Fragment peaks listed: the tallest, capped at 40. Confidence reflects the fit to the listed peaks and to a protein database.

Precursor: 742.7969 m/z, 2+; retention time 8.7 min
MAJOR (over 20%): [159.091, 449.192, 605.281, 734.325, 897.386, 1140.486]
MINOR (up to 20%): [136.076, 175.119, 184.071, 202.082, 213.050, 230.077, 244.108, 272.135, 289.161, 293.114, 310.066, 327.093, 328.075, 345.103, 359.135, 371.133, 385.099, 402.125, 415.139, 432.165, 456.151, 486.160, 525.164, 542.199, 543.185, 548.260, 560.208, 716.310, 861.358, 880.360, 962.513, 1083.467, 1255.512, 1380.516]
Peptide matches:
1) NDDGWYEGVC[Carbamidomethyl]NR [almost certain, 99%]
Molecular formula: C61H85N19O23S; Calculated mass: 1483.5786 Da; Error: +0.4 ppm; Bond coverage: 10 of 11; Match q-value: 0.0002
Labelled peaks:
136.076	Y immonium
159.091	W immonium
175.119	y1
202.082	a2
213.050	b2-NH3
230.077	b2
244.108	internal-GW
272.135	y2-NH3
289.161	y2
293.114	internal-YE
327.093	b3-H2O
328.075	b3-NH3
345.103	b3
359.135	internal-DGW
385.099	b4-NH3
402.125	b4
432.165	y3-NH3
449.192	y3
548.260	y4
605.281	y5
716.310	y6-H2O
734.325	y6
880.360	y7-NH3
897.386	y7
1083.467	y8
1140.486	y9
1255.512	y10

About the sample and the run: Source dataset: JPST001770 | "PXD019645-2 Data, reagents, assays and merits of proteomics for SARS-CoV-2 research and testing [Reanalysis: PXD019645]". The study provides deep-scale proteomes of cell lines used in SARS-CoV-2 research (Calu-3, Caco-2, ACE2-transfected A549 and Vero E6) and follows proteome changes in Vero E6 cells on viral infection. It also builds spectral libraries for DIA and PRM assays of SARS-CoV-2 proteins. Digestion enzyme: trypsin. Acquisition instrument: Orbitrap Fusion Lumos.